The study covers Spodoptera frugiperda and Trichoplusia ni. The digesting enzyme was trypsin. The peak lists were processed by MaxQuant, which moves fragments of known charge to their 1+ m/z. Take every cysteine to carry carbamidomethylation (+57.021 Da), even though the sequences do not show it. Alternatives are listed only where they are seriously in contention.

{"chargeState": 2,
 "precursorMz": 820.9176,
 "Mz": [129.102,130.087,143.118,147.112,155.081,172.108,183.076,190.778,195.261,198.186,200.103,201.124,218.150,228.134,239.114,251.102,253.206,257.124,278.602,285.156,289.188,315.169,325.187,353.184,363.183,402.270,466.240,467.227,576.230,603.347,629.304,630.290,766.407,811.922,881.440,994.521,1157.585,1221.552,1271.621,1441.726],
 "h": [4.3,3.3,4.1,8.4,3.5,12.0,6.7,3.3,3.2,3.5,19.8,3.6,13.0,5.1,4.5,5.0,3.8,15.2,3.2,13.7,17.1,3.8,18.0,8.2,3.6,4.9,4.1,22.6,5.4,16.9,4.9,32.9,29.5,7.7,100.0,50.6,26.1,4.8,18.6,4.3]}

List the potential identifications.
QAGLNYIN[Deamidated]YSNIAAK
ID confidence: very high

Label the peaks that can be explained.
{"y8": 881.440, "y9": 994.521, "b6-NH3": 630.290, "y7": 766.407, "y10": 1157.585, "b5-NH3": 467.227, "b2": 200.103, "y11": 1271.621, "y3": 289.188, "y6": 603.347, "b3": 257.124, "GLN internal": 285.156, "y2": 218.150, "a2": 172.108, "y1": 147.112, "b4-NH3": 353.184, "parent-H2O++": 811.922, "b2-NH3": 183.076, "LN internal": 228.134, "YS internal": 251.102, "b6-H2O": 629.304, "y4": 402.270, "b11-H2O": 1221.552, "b3-H2O": 239.114, "y13": 1441.726, "y1-H2O": 129.102, "b5-H2O": 466.240, "y2-NH3": 201.124, "y1-NH3": 130.087}

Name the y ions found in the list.
y1, y2, y3, y4, y6, y7, y8, y9, y10, y11 and y13.